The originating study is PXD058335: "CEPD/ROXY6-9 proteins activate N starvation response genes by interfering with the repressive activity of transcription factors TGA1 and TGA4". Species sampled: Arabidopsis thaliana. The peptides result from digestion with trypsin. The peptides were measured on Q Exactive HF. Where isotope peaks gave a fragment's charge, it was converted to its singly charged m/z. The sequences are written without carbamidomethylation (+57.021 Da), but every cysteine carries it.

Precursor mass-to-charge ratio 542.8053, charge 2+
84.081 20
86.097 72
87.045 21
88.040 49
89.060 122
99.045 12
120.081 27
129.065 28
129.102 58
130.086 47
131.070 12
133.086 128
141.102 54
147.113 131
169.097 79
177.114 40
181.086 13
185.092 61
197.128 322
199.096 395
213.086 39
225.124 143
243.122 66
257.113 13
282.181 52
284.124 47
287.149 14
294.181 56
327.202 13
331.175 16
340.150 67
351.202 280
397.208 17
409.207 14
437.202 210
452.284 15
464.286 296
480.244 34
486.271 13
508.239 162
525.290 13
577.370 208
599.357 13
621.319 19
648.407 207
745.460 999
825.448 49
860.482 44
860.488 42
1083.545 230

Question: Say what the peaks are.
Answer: 147.113 [y1] | 294.181 [y2] | 351.202 [y3] | 464.286 [y4] | 577.370 [y5] | 648.407 [y6] | 745.460 [y7] | 860.488 [y8] | 225.124 [b2] | 340.150 [b3] | 437.202 [b4] | 508.239 [b5] | 621.319 [b6] | 129.102 [y1-H2O] | 130.086 [y1-NH3] | 197.128 [a2] | 409.207 [a4] | 480.244 [a5] | 141.102 [PA-CO internal] | 169.097 [PA internal] | 185.092 [DP-CO internal] | 213.086 [DP internal] | 282.181 [PAL internal] | 284.124 [DPA internal] | 397.208 [IDPA internal] | 452.284 [PALLG internal] | 599.357 [PALLGF internal] | 84.081 [imm K-NH3] | 86.097 [imm L/I] | 88.040 [imm D] | 120.081 [imm F]

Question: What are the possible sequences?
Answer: (pyro)-QIDPALLGFK
Confidence: 0.99

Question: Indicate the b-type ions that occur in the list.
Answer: b2, b3, b4, b5 and b6.

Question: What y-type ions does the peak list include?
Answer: y1, y2, y3, y4, y5, y6, y7 and y8.